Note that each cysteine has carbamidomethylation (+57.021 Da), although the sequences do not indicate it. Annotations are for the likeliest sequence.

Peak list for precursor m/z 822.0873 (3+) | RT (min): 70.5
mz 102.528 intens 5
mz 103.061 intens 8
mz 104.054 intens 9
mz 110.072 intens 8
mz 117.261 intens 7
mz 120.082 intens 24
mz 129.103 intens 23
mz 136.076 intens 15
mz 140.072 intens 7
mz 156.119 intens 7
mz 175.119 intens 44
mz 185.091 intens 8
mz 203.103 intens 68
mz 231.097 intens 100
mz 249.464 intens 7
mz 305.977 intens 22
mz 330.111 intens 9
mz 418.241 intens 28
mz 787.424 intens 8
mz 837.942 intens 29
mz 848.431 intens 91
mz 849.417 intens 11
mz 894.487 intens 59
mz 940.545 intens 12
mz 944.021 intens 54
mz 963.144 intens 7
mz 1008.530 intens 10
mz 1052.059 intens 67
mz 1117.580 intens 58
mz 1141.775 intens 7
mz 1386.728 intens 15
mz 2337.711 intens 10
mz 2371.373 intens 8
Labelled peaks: 104.054 -> imm. M, 120.082 -> imm. F, 175.119 -> y1, 203.103 -> a2, 231.097 -> b2, 418.241 -> y3, 787.424 -> y13++, 837.942 -> y14++, 848.431 -> y7, 894.487 -> y15++, 944.021 -> y16++, 1052.059 -> y18++, 1117.580 -> y19++
First choice: TEMSEVLTEILRVDPAFDKDR
Probability: 0.99
PTMs: none
Theoretical neutral mass: 2463.2315 Da
Share of listed intensity explained: 76%
Bond coverage: 9 of 20
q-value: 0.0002
From protein: Mitochondrial import inner membrane translocase subunit TIM44 (TIMM44, O43615)
Species: Homo sapiens
Neutral mass: 2463.240 Da
Order not shown by the fragments: T1-E2, S4-E5, E9-D14, P15-D18, K19-D20

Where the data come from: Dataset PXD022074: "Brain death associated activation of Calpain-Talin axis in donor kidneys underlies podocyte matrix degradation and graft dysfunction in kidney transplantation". In terms of species, the sample is from Homo sapiens. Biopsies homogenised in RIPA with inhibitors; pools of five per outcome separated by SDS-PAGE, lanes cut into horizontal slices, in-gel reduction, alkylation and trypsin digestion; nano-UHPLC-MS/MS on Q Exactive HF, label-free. The sample: run type: fraction series; material: kidney cortex biopsy, pooled; fraction: gel slice 15. The protease used was trypsin. What were the spectra measured on? Q Exactive HF.